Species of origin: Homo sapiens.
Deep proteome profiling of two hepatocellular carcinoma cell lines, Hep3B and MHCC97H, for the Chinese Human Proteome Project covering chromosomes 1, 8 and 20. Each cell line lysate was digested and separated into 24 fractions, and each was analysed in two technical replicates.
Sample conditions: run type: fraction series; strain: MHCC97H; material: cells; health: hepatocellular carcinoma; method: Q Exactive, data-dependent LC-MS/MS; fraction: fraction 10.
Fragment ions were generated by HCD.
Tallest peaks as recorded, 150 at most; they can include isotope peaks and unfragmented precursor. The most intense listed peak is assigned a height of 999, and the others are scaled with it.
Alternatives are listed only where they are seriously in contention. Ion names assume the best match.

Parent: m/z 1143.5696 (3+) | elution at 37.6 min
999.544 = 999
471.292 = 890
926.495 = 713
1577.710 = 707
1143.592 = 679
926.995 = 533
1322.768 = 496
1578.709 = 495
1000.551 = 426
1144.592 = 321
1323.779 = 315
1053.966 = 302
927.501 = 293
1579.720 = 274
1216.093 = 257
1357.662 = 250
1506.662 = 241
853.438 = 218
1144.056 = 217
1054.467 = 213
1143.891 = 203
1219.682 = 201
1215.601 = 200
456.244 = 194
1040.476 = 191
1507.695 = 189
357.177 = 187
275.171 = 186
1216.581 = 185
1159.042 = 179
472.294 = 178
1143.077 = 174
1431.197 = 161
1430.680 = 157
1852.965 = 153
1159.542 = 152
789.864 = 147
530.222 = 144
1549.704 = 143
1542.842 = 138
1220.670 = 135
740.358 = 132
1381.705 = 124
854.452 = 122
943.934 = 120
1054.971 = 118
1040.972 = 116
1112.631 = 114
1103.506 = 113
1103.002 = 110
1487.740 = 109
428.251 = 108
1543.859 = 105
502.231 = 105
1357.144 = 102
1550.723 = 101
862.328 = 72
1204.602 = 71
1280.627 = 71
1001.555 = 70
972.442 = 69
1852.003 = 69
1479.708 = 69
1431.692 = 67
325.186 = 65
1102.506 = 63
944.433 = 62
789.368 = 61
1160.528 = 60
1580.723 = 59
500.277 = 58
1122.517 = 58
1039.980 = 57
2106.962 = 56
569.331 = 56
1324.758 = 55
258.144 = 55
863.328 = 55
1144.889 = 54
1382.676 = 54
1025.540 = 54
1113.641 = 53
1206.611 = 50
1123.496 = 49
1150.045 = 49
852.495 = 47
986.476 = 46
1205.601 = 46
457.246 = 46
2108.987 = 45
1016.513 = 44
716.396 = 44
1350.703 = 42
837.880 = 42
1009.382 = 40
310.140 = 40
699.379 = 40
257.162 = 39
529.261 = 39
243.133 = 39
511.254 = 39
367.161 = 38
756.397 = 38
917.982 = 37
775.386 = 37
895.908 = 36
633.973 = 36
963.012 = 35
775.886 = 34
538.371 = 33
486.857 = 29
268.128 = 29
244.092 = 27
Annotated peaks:
  275.171 y2 +QK
  471.292 y4 +PV
  999.544 y10
  500.277 y10++
  1112.631 y11 +I
  1322.768 y13 +PI
  1542.842 y15 +GY
  1852.003 y18 +PPD
  926.495 y18++
  1357.144 y26++
  1430.680 y27++ +F
  243.133 b2 +LE
  357.177 b3 +N
  456.244 b4 +V
  569.331 b5 +L
  716.396 b6 +F
  1506.662 b13
  1577.710 b14 +A
  789.368 b14++
  837.880 b15++ +P
  943.934 b17++ +PD
  972.442 b18++ +G
  2106.962 b19 +Y
  1053.966 b19++
  1102.506 b20++ +P
  1159.042 b21++ +I
  1215.601 b22++ +I
  1479.708 b28++
  257.162 y2-H2O
  258.144 y2-NH3
  917.982 y18-NH3++
  699.379 b6-NH3
  756.397 b7-NH3
  853.438 b8-NH3
  1150.045 b21-H2O++
  428.251 a4
  244.092 internal EN
  310.140 internal PPD
  325.186 internal PVQ
  367.161 internal PPDG
  529.261 internal PTSGSV
  530.222 internal PPDGY
  457.246 b4 13C
  472.294 y4 13C
  926.995 y18++ 13C
  927.501 y18++ 13C2
  944.433 b17++ 13C
  1000.551 y10 13C
  1001.555 y10 13C2
  1054.467 b19++ 13C
  1054.971 b19++ 13C2
  1103.002 b20++ 13C
  1103.506 b20++ 13C2
  1113.641 y11 13C
  1159.542 b21++ 13C
  1216.093 b22++ 13C
  1323.779 y13 13C
  1543.859 y15 13C
  1578.709 b14 13C
  1579.720 b14 13C2
  1580.723 b14 13C3
ID: LENVLFGPHDC[Carbamidomethyl]SHAPPDGYPIIPTSGSVPVQK
Confidence in the match: almost certain
Calculated monoisotopic mass: 3427.6871 Da
Matched intensity: 67%
Backbone bonds with an ion: 16 of 31
Protein match: Exosome complex component 10 (EXOSC10, Q01780)
Protein positions: 602-633
Taxon: Homo sapiens
Residues whose order the peaks leave open: L1-E2, G7-H13, P16-D17, P23-V28, P29-V30, Q31-K32